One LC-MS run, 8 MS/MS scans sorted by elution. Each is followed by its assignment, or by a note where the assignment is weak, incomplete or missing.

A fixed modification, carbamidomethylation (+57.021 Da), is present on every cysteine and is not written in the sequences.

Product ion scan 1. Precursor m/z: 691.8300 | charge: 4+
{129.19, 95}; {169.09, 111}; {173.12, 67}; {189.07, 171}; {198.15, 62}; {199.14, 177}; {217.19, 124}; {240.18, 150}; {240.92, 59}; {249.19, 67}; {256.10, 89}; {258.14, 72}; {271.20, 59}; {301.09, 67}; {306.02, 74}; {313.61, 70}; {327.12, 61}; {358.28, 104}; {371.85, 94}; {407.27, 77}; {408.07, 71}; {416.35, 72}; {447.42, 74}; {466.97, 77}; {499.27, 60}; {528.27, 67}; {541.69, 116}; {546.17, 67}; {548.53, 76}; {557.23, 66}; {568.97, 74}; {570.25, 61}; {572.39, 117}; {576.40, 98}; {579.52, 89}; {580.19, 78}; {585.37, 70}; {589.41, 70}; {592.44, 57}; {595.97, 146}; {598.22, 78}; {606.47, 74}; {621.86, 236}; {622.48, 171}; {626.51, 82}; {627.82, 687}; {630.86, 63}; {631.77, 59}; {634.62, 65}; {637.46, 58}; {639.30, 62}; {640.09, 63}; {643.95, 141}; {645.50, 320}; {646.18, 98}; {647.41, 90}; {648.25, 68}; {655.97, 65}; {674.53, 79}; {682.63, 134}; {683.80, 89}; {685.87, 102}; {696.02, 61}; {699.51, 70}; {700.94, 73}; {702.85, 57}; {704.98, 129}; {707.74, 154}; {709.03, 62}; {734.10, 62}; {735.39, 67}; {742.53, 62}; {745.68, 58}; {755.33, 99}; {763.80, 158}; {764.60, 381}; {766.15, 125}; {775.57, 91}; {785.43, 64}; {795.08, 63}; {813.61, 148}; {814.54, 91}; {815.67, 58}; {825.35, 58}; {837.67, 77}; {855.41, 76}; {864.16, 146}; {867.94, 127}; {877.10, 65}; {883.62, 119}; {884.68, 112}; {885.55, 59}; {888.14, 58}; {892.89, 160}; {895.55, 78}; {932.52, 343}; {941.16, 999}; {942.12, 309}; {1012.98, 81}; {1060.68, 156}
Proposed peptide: N(deam)TAGGDQPAAPGTVGAMNAAGHDQKLGEK
P(correct): 90%
Molecular formula: C113H182N36O43S | Explained intensity: 27% | Species: Methylorubrum extorquens
Fragment annotation: 129.19 [y1-H2O], 217.19 [b2], 627.82 [y19³⁺], 645.50 [b7], 707.74 [y22³⁺], 742.53 [b8], 813.61 [b9 or y16²⁺], 864.16 [y17²⁺], 892.89 [y18²⁺], 941.16 [y19²⁺], 1060.68 [y22²⁺]

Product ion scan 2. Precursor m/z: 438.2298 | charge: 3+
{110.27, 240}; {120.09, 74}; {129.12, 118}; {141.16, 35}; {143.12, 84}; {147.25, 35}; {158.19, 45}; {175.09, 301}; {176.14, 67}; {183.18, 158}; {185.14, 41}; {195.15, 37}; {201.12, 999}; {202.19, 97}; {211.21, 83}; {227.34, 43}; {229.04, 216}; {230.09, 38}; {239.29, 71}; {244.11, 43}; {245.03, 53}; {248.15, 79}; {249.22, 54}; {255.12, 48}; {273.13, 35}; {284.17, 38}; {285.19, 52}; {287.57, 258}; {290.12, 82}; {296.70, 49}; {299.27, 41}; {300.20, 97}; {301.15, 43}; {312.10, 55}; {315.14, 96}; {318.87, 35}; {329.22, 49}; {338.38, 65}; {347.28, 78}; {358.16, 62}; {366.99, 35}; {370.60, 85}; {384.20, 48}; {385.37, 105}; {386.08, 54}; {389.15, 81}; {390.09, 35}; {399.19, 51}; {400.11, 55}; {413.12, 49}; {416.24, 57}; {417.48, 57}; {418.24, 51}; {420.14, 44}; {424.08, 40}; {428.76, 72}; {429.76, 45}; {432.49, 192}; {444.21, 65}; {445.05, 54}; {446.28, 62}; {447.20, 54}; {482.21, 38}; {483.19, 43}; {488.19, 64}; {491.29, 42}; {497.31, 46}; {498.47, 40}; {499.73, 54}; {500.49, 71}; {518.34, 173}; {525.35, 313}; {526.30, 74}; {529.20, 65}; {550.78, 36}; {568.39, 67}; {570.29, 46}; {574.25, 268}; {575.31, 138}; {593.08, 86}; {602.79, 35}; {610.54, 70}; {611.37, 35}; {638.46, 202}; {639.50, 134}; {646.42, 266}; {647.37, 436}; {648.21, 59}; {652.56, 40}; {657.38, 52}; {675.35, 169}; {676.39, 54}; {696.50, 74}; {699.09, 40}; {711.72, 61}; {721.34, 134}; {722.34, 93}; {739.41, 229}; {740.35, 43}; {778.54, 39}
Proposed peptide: (carb)-DRPLLTHFDR
P(correct): 35%
Fragment annotation: 120.09 [F immonium], 175.09 [y1], 290.12 [y2], 315.14 [b2], 370.60 [b6²⁺], 384.20 [a3], 432.49 [prec-H2O³⁺], 525.35 [b4], 526.30 [b4 isotope], 574.25 [y4], 638.46 [b5], 675.35 [y5], 676.39 [y5 isotope], 739.41 [b6], 740.35 [b6 isotope]

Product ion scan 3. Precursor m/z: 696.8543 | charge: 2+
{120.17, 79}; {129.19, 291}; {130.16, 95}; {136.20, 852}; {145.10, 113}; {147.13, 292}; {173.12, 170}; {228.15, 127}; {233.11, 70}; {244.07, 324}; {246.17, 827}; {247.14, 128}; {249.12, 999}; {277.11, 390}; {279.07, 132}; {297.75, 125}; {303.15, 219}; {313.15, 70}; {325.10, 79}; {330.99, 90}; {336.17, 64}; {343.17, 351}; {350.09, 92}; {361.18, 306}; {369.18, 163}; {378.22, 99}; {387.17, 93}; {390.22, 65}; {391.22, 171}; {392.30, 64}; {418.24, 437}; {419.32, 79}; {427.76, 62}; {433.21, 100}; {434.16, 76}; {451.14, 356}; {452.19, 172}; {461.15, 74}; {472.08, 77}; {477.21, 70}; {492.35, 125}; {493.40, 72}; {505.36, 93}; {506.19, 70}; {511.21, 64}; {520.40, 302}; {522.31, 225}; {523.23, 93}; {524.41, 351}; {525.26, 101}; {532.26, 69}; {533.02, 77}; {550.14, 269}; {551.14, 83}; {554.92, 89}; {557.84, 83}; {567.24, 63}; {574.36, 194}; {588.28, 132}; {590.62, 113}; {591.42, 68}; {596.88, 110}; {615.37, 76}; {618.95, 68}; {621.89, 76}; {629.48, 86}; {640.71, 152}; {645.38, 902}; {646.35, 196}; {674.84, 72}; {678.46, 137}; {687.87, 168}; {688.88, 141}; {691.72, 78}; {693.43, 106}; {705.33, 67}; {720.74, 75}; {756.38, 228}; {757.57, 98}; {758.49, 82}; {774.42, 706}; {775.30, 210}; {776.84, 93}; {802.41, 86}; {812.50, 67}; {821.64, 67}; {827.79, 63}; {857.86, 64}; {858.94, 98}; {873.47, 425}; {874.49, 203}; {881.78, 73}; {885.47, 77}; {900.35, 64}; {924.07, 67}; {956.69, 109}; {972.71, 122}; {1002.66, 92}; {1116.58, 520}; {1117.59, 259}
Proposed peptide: YLNEVEGGIN(deam)GVK
P(correct): 99%
Molecular formula: C61H97N15O22 | Explained intensity: 49%
Fragment annotation: 129.19 [y1-H2O], 147.13 [y1], 228.15 [y2-H2O], 246.17 [y2], 249.12 [a2], 277.11 [b2], 303.15 [y3], 391.22 [b3], 392.30 [b3 isotope], 418.24 [y4], 419.32 [y4 isotope], 492.35 [a4], 520.40 [b4], 588.28 [y6], 615.37 [y12²⁺], 645.38 [y7], 646.35 [y7 isotope], 687.87 [prec-H2O²⁺], 756.38 [y8-H2O], 757.57 [y8-H2O isotope], 774.42 [y8], 775.30 [y8 isotope], 873.47 [y9], 874.49 [y9 isotope], 1002.66 [y10], 1116.58 [y11], 1117.59 [y11 isotope]

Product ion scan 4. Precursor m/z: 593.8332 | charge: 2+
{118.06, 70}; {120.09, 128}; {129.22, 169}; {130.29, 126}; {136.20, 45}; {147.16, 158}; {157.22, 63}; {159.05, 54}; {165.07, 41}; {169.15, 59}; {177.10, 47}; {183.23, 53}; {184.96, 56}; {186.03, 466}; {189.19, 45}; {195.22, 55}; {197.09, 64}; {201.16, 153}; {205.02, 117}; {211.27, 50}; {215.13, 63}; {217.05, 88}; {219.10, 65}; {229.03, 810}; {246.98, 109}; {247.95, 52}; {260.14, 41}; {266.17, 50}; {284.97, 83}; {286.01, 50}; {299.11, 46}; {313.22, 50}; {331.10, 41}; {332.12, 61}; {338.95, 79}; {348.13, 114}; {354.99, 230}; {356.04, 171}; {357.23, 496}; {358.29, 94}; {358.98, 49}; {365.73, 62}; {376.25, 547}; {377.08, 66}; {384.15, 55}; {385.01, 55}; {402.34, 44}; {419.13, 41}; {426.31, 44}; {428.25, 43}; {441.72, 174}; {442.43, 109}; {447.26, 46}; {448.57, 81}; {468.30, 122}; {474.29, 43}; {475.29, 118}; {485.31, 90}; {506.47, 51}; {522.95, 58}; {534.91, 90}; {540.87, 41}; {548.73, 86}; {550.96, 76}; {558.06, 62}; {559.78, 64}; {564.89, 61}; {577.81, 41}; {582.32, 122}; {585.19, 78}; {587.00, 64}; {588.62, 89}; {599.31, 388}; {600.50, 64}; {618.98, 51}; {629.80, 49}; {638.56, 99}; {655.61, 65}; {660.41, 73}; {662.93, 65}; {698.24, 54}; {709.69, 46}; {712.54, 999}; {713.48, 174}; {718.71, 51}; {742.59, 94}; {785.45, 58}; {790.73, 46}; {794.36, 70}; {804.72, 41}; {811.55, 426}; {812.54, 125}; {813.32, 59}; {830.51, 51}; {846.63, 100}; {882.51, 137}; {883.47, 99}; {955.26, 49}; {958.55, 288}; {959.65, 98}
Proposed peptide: (carb)-GQFVLNQPIK
P(correct): 80%
Fragment annotation: 120.09 [F immonium], 129.22 [y1-H2O], 147.16 [y1], 201.16 [a2], 211.27 [b2-H2O], 229.03 [b2], 260.14 [y2], 348.13 [a3], 357.23 [y3], 376.25 [b3], 377.08 [b3 isotope], 447.26 [a4], 468.30 [y4-NH3], 475.29 [b4], 485.31 [y4], 582.32 [y5-NH3], 599.31 [y5], 600.50 [y5 isotope], 712.54 [y6], 713.48 [y6 isotope], 811.55 [y7], 830.51 [b7], 958.55 [y8], 959.65 [y8 isotope]

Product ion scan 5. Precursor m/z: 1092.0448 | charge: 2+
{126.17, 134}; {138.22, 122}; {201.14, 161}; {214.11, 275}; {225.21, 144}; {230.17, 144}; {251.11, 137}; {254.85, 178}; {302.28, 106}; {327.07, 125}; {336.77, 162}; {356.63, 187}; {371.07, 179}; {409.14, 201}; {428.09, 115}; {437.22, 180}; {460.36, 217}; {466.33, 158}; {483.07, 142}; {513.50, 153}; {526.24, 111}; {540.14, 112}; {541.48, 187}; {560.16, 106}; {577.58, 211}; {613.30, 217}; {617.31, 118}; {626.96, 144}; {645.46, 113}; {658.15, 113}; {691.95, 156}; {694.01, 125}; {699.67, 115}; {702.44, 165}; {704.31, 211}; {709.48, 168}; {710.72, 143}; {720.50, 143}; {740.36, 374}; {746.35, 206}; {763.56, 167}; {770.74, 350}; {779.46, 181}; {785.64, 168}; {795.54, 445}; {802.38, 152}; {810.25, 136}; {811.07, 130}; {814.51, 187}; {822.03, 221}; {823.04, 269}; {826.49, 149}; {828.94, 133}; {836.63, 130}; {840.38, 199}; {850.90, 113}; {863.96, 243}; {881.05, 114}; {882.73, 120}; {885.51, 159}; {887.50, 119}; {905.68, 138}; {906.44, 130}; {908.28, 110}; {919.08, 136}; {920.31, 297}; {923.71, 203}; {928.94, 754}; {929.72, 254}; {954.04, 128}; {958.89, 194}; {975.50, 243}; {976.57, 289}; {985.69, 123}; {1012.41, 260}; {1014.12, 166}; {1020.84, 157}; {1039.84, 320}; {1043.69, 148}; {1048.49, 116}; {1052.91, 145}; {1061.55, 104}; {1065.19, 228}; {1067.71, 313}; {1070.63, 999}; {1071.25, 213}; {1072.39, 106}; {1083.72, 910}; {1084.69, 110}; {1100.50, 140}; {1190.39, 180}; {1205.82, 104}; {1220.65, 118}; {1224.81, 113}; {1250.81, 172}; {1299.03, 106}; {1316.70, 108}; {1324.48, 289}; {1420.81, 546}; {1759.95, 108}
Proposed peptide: (carb)-GLIPSDHPVSINAVSGYSGGGR
P(correct): 35%
Fragment annotation: 214.11 [b2], 327.07 [b3], 740.36 [y8], 763.56 [b7], 770.74 [y16-H2O²⁺], 779.46 [y16²⁺], 928.94 [y19²⁺], 985.69 [y20²⁺], 1224.81 [y13], 1420.81 [y15], 1759.95 [y18]

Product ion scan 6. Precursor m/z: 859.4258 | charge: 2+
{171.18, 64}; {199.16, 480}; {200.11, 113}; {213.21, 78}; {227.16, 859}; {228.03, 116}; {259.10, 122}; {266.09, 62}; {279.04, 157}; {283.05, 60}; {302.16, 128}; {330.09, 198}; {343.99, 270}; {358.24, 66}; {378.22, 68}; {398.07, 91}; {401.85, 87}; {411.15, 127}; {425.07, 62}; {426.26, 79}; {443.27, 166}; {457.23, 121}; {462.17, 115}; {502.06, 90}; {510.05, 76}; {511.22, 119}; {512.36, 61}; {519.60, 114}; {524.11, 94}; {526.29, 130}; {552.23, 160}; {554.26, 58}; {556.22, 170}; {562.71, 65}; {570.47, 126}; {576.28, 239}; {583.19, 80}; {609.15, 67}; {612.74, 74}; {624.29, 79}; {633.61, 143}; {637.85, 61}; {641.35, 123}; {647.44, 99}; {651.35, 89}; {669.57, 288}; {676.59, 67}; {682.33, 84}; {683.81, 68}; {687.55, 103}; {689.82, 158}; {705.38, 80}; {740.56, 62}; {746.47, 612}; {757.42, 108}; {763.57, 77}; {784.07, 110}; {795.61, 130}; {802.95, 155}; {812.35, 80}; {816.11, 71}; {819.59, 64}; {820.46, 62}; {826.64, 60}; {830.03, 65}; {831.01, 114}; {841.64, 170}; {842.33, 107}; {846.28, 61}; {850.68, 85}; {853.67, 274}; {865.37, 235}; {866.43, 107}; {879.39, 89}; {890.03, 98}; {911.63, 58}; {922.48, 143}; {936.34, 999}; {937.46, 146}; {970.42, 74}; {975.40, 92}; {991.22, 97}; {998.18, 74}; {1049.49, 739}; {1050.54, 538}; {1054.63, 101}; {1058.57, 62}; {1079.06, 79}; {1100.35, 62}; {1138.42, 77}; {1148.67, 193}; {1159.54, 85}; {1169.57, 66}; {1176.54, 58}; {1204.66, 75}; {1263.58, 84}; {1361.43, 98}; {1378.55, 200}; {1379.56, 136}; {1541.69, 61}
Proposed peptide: LLLN(deam)DVLACEGGDATR
P(correct): 99%
Molecular formula: C71H120N20O27S | Explained intensity: 52%
Fragment annotation: 199.16 [a2], 227.16 [b2], 259.10 [y2-NH3], 462.17 [y4], 552.23 [b5-H2O], 570.47 [b5], 576.28 [y6], 641.35 [a6], 651.35 [b6-H2O], 669.57 [b6], 689.82 [y13²⁺], 705.38 [y7], 746.47 [y14²⁺], 802.95 [y15²⁺], 850.68 [prec-H2O²⁺], 853.67 [b8], 865.37 [y8], 866.43 [y8 isotope], 936.34 [y9], 937.46 [y9 isotope], 1049.49 [y10], 1050.54 [y10 isotope], 1148.67 [y11], 1263.58 [y12], 1378.55 [y13], 1379.56 [y13 isotope]

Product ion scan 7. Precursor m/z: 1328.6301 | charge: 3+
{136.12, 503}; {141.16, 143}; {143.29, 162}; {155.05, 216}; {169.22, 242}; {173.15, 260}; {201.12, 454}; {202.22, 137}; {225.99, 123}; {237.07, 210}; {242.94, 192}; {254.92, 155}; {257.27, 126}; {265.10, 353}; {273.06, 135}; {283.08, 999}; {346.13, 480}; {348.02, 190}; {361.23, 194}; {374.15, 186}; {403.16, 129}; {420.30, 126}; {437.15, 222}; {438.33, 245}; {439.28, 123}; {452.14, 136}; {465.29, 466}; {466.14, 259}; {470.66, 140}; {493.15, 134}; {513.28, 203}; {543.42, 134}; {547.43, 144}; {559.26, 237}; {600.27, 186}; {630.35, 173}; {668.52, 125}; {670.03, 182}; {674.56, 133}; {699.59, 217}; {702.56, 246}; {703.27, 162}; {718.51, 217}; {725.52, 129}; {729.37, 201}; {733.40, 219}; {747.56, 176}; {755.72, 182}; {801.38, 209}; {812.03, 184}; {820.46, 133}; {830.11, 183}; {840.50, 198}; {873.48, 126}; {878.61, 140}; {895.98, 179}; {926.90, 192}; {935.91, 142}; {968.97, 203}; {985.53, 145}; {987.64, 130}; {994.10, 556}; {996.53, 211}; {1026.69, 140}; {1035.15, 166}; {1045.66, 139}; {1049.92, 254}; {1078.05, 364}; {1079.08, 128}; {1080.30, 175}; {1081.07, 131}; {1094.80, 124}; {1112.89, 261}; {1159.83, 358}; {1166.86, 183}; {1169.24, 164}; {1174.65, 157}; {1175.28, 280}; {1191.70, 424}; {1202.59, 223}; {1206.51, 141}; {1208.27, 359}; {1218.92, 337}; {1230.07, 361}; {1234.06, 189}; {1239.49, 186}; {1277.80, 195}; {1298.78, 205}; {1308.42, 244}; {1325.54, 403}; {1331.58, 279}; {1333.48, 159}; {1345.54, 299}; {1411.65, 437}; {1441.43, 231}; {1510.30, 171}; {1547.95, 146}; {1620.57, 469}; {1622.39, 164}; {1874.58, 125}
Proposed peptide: VTYTPGQPYVGATLSMYPAPGSHGGMGN(deam)FIAWDNLQGK
P(correct): 65%
Fragment annotation: 136.12 [Y immonium], 173.15 [a2], 201.12 [b2], 346.13 [b3-H2O], 465.29 [b4], 559.26 [y5], 674.56 [y6], 729.37 [b7-H2O], 747.56 [b7], 873.48 [y16²⁺], 994.10 [y19²⁺], 1078.05 [y21²⁺], 1159.83 [y22²⁺], 1174.65 [y10-NH3], 1191.70 [y10], 1325.54 [y25²⁺], 1411.65 [y27²⁺]

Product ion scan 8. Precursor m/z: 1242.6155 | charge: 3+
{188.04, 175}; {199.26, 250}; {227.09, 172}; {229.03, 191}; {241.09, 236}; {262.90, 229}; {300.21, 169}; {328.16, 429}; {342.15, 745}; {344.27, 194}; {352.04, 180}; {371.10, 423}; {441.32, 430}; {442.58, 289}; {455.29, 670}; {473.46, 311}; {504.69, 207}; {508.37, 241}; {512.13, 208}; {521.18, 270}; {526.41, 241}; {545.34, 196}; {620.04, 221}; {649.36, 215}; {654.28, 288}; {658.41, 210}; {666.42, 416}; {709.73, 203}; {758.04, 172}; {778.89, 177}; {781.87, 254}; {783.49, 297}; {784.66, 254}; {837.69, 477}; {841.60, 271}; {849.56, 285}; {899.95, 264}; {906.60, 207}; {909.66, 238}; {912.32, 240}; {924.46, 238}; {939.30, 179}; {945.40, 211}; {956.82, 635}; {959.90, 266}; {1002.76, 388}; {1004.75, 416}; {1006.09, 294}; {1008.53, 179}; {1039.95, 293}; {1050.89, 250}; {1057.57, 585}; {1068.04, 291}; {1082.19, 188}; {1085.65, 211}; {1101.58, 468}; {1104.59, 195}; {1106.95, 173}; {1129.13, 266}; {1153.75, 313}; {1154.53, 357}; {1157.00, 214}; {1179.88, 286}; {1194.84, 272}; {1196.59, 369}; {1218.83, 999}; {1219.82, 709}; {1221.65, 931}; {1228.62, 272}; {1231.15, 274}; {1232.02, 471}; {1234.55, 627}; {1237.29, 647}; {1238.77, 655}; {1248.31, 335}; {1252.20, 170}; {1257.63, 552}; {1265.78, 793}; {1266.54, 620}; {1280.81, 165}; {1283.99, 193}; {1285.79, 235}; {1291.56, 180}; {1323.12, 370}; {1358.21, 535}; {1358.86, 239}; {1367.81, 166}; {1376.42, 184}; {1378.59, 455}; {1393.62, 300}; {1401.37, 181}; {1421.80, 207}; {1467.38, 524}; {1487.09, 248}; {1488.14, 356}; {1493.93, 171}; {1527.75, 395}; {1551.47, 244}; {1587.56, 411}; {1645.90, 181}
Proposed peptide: LLDLVAEDAAALGCNAQIAHALTITECGSSADGQIR isolated at M+1
P(correct): 45%
Fragment annotation: 199.26 [a2], 227.09 [b2], 342.15 [b3], 455.29 [b4], 473.46 [y4], 1157.00 [y22²⁺], 1237.29 [y23²⁺], 1265.78 [y24²⁺], 1393.62 [y13]

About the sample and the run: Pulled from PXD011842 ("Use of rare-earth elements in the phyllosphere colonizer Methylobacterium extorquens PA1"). In terms of species, the sample is from Methylorubrum extorquens PA1. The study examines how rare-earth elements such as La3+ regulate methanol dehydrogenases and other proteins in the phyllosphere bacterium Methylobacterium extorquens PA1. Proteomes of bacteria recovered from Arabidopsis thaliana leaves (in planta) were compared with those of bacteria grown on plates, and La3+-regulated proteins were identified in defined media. The protein sample was treated with trypsin for digestion. For these measurements the instrument was Orbitrap Fusion and fragmentation was done by HCD. Fragment m/z values are accurate only to about 0.5.